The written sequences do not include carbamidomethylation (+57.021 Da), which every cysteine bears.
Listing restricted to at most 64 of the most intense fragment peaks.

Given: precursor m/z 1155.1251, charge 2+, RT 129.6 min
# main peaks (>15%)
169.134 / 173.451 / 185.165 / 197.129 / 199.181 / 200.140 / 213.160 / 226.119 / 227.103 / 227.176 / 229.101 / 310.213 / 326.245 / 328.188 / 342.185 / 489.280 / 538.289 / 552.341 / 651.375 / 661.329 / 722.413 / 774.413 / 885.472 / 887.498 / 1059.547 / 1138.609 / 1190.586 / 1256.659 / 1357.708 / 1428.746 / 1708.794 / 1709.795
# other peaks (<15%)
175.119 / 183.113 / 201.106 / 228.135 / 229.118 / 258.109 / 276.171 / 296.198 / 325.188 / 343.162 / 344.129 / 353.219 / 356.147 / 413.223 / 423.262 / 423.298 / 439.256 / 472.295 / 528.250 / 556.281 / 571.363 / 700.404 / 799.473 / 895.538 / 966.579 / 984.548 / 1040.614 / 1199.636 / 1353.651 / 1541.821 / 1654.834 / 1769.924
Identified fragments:
| m/z | ion |
|---|---|
| 185.165 | a2 |
| 213.160 | b2 |
| 326.245 | b3 |
| 328.188 | internal LVD |
| 342.185 | internal PML |
| 344.129 | internal DPM |
| 413.223 | internal PMLA |
| 423.262 | y3 |
| 538.289 | y4 |
| 651.375 | y5 |
| 722.413 | y6 |
| 885.472 | y7 |
| 984.548 | y8 |
| 1199.636 | y11 |
| 1256.659 | y12 |
| 1357.708 | y13 |
| 1428.746 | y14 |
| 1541.821 | y15 |
| 1769.924 | y17 |
Peptide call: VILVDPMLATGGSAVYAIDYLK
Reliability: 0.99
Mods: none
Chemical formula: C107H173N23O31S
Monoisotopic mass: 2308.2389 Da
Matched intensity: 37%
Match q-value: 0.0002
Precursor neutral mass: 2308.236 Da
Apparently also in the isolation window: AKPVILEPVFKVEVTTPEEYMGDIIGDLNSR (3+, m/z 1153.95): y1 175.119, b2 200.140, y4 489.280, y6 661.329, y7 774.413, y8 887.498, y10 1059.547, y11 1190.586, y12 1353.651, y15 1708.794

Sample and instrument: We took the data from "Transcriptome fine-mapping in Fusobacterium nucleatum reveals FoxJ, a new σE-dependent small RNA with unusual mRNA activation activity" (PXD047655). This sample is of Fusobacterium nucleatum subsp. nucleatum ATCC 23726 origin. The proteins had been digested by trypsin. The fragmentation method was HCD, and the measurements were made on Orbitrap Fusion.